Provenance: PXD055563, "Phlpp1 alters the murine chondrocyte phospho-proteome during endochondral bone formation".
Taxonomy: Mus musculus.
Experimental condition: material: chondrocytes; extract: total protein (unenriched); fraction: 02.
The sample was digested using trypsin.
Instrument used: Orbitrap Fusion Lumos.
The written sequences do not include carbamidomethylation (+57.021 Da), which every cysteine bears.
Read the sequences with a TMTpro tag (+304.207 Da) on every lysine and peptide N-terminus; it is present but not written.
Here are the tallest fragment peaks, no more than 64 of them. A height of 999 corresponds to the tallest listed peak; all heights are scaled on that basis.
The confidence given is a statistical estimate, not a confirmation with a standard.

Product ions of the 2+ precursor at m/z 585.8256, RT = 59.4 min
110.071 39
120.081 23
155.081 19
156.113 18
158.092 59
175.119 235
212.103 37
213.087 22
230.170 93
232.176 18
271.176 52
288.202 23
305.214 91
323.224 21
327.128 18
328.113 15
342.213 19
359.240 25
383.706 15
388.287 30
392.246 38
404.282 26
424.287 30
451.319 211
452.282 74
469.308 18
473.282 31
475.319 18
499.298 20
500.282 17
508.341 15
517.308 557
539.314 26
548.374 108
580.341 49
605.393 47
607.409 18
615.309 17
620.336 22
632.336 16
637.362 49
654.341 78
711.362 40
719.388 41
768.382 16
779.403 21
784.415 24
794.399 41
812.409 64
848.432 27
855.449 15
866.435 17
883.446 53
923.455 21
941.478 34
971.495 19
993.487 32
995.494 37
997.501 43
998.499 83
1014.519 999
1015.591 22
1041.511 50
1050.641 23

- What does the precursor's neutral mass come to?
  Taking the proton mass 1.00728 off the m/z and then multiplying by 2 gives 1169.637 Da.

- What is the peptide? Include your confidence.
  {"SFDGTALR": "high, 99%"}

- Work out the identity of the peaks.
  immonium F = 120.08, y1-17 = 158.09, y1 = 175.12, y2-17 = 271.18, y2 = 288.20, tag ion = 305.21, y3-17 = 342.21, y3 = 359.24, b1 = 392.25, y5-18 = 499.30, y5-17 = 500.28, y5 = 517.31, b2 = 539.31, y6-17 = 615.31, y6 = 632.34, b3 = 654.34, b4 = 711.36, y7 = 779.40, a5 = 784.42, b5-18 = 794.40, b5 = 812.41, a6 = 855.45, b6 = 883.45

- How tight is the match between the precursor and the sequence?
  Calc. m/z 585.8255, error +0.1 ppm.